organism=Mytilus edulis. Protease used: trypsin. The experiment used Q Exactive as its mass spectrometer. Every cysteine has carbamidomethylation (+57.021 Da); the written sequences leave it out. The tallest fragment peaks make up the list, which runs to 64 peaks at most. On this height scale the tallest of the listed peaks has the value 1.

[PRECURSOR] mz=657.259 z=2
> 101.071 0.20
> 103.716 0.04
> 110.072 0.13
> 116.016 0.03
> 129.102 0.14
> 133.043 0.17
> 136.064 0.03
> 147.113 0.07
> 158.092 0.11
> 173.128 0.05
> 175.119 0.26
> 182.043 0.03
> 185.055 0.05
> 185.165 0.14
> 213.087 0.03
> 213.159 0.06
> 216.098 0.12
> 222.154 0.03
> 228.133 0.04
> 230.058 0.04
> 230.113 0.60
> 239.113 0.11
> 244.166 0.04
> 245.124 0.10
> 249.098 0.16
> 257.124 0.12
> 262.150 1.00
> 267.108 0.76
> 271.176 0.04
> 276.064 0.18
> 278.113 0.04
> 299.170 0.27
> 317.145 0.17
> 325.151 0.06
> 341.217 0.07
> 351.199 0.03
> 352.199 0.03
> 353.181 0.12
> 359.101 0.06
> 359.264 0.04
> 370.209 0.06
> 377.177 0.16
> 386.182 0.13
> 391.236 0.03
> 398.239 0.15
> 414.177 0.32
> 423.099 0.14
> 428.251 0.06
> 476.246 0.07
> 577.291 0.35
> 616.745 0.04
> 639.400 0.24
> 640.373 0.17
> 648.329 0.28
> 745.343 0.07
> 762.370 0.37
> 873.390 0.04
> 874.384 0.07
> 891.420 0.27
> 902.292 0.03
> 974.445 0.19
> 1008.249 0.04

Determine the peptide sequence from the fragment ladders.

Neutral mass 1312.503 Da (precursor m/z 657.259, 2+).

y series (read from the C-terminus; start 19.018, water plus a proton):
y1 175.119: +156.101 = R
y2 262.150: +87.031 = S
y3 377.177: +115.027 = D
y4 476.246: +99.069 = V
y5 577.291: +101.045 = T
y6 648.329: +71.038 = A
y7 762.370: +114.041 = N
y8 891.420: +129.050 = E
Subtract the last y ion from the whole peptide (MH+): 422.09 = an unresolved gap

We read the b series from the N-terminus, starting from a proton (1.007):
b2 276.064: +275.057 = tentatively C(+57.02) + D, order unknown
b3 423.099: +147.035 = M(+15.99)

What the steps support is <275.057>M(ox)ENATVDSR; they leave the rest open.

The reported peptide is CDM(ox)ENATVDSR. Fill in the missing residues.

- C(cam)D: calculated 275.058, observed 275.057
Whole peptide: calculated 1312.502 Da, measured 1312.503.

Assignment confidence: near certain, 99%
Fragment matches: 175.119 [y1], 262.150 [y2], 377.177 [y3], 476.246 [y4], 577.291 [y5], 648.329 [y6], 762.370 [y7], 891.420 [y8], 276.064 [b2], 423.099 [b3], 158.092 [y1-NH3], 245.124 [y2-NH3], 745.343 [y7-NH3], 874.384 [y8-NH3], 974.445 [y9-CH4SO], 359.101 [b3-CH4SO], 133.043 [a1]